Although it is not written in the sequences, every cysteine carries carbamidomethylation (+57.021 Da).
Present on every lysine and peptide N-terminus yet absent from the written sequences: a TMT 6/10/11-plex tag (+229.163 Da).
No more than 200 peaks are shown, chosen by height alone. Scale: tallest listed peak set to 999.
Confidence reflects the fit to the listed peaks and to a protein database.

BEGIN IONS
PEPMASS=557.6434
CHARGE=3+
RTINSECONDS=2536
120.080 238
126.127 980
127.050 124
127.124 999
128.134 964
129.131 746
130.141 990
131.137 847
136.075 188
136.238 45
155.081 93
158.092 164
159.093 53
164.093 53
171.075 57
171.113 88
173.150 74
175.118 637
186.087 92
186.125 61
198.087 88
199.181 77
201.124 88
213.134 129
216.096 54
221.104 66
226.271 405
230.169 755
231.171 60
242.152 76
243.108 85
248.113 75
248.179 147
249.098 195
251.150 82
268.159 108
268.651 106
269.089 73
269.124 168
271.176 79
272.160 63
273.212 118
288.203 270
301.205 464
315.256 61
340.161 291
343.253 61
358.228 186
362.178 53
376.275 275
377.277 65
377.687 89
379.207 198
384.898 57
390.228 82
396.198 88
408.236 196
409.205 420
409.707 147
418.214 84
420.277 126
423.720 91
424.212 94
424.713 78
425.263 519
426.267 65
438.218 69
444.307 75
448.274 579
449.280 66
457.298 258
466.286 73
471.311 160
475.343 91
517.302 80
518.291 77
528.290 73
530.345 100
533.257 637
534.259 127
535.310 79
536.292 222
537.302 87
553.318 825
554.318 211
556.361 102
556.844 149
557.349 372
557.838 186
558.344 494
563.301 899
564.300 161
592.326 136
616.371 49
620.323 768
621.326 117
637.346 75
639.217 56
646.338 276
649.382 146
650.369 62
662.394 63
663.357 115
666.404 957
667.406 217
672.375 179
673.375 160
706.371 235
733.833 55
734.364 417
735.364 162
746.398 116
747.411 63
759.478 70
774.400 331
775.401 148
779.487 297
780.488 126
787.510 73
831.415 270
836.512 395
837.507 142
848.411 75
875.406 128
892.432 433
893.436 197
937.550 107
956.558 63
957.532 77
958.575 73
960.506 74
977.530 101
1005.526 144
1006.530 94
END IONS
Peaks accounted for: {"175.118": "y1+", "288.203": "y2+", "425.263": "y3+", "213.134": "y3++", "553.318": "y4+", "666.404": "y5+", "779.487": "y6+", "836.512": "y7+", "937.550": "y8+", "301.205": "b1+", "448.274": "b2+", "563.301": "b3+", "620.323": "b4+", "734.364": "b5+", "892.432": "b7+", "1005.526": "b8+", "158.092": "y1-NH3+", "271.176": "y2-NH3+", "408.236": "y3-NH3+", "536.292": "y4-NH3+", "268.651": "y4-NH3++", "649.382": "y5-NH3+", "517.302": "y9-H2O++", "875.406": "b7-NH3+", "273.212": "a1+", "420.277": "a2+", "535.310": "a3+", "592.326": "a4+", "706.371": "a5+", "977.530": "a8+", "171.113": "int. GL", "198.087": "int. NT-H2O", "216.096": "int. NT", "242.152": "int. IQ", "251.150": "int. HL", "272.160": "int. TGL", "379.207": "int. IQH", "120.080": "imm(F)", "230.169": "tag ion", "126.127": "reporter", "127.124": "reporter", "128.134": "reporter", "129.131": "reporter", "130.141": "reporter", "131.137": "reporter", "159.093": "y1-NH3+ 13C", "231.171": "tag ion 13C", "426.267": "y3+ 13C", "449.280": "b2+ 13C", "554.318": "y4+ 13C", "564.300": "b3+ 13C", "621.326": "b4+ 13C", "667.406": "y5+ 13C", "735.364": "b5+ 13C", "780.488": "y6+ 13C", "893.436": "b7+ 13C", "1006.530": "b8+ 13C"}
Candidate: AFN[+0.9840]GNTGLIQHLR
Confidence in the match: 99%
Molecular formula: C71[13C]4H120N21[15N]O21; Explained intensity: 64%; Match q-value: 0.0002; Stretches of unproven order: none

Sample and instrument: This one is from Homo sapiens. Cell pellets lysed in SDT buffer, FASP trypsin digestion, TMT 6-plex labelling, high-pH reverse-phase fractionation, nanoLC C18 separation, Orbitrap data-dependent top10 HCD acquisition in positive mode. Recorded for this sample: strain: SaOS-2; material: osteosarcoma cells; tmt mix: MST4 overexpression and empty vector control, three replicates each. The protease used was trypsin. For these measurements the instrument was Orbitrap Fusion and fragmentation was done by HCD.